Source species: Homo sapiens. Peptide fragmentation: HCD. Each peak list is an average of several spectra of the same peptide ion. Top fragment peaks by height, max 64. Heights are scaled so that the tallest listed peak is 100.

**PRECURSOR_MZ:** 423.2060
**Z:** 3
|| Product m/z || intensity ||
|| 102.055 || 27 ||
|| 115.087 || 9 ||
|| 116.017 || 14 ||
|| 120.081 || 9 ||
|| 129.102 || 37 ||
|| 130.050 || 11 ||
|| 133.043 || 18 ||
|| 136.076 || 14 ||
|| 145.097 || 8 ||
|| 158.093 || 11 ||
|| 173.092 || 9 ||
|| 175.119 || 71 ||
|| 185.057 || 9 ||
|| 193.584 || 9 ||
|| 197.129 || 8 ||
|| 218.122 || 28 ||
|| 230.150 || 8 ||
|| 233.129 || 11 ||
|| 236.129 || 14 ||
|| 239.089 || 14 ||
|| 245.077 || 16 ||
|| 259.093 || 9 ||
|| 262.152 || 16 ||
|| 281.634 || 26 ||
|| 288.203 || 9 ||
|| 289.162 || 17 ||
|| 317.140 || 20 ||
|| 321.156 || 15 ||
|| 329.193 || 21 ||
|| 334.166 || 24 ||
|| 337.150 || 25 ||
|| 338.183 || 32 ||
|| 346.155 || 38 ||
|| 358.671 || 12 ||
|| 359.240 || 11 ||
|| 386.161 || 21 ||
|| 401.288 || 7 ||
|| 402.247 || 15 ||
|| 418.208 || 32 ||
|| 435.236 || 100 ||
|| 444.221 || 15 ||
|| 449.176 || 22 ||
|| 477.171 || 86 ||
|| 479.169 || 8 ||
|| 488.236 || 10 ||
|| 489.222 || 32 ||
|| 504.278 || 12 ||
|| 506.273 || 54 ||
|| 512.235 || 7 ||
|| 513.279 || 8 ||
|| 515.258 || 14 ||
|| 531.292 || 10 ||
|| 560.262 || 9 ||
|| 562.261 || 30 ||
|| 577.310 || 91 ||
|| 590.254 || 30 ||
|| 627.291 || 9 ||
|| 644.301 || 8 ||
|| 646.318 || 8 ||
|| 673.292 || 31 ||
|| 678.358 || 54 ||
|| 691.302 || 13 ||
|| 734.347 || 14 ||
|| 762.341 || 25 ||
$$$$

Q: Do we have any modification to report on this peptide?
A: Yes. Mods: carbamidomethylation on C2 and carbamidomethylation on C3.

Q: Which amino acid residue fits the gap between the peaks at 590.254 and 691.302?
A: Between the peaks lies a gap of 101.048, matching threonine (T), for which the residue mass is 101.048.

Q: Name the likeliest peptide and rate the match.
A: RC(+57.02)C(+57.02)ITAAPYR - 99%

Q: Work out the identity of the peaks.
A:
  133.043 imm. C(cam)
  136.076 imm. Y
  145.097 TA-CO internal
  158.093 y1-NH3
  173.092 TA internal
  175.119 y1
  218.122 y3^2
  239.089 b3^2
  289.162 y5^2
  317.140 b2
  321.156 y2-NH3
  337.150 b5-H2O^2
  338.183 y2
  346.155 b5^2
  418.208 y3-NH3
  435.236 y3
  449.176 a3
  477.171 b3
  506.273 y4
  562.261 a4
  577.310 y5
  590.254 b4
  673.292 b5-H2O
  678.358 y6
  691.302 b5
  734.347 a6
  762.341 b6

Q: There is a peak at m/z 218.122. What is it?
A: The peak at m/z 218.122 belongs to y3^2, i.e. the last 3 residues (PYR), charge 2+.

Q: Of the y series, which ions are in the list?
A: y1, y2, y3, y4, y5 and y6.